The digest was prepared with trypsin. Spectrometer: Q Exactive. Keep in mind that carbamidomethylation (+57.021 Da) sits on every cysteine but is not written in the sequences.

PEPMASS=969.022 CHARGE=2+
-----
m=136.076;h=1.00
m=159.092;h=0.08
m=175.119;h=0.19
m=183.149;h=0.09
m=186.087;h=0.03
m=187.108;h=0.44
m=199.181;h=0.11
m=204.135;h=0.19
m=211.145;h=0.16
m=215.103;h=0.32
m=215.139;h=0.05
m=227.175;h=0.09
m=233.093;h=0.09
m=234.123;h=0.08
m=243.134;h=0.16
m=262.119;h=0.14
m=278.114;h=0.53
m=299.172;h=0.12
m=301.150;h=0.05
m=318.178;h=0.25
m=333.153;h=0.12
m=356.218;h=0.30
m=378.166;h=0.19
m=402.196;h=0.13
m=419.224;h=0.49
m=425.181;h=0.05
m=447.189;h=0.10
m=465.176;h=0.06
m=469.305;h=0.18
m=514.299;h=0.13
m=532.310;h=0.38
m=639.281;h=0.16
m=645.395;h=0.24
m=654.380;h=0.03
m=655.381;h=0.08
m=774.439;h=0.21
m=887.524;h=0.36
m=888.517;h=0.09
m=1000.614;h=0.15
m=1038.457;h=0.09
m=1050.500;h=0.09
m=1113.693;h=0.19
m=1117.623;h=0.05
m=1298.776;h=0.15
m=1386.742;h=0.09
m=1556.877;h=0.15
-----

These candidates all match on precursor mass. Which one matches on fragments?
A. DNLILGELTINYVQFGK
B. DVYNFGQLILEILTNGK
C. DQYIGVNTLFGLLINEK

B

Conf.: almost certain
Peak identities: imm(Y) at 136.08, int(GQ) at 186.09, a2 at 187.11, int(LI-CO) at 199.18, y2 at 204.14, b2 at 215.10, int(LT) at 215.14, int(LI) at 227.18, int(NF-CO) at 234.12, int(LE) at 243.13, int(NF) at 262.12, int(YN) at 278.11, int(GQL) at 299.17, y3-NH3 at 301.15, y3 at 318.18, int(ILE) at 356.22, b3 at 378.17, y4-NH3 at 402.20, y4 at 419.22, int(YNF) at 425.18, int(LILE) at 469.31, y5-H2O at 514.30, y5 at 532.31, b5 at 639.28, y6 at 645.40, y7 at 774.44, y8 at 887.52, y9 at 1000.61, y10 at 1113.69, y12 at 1298.78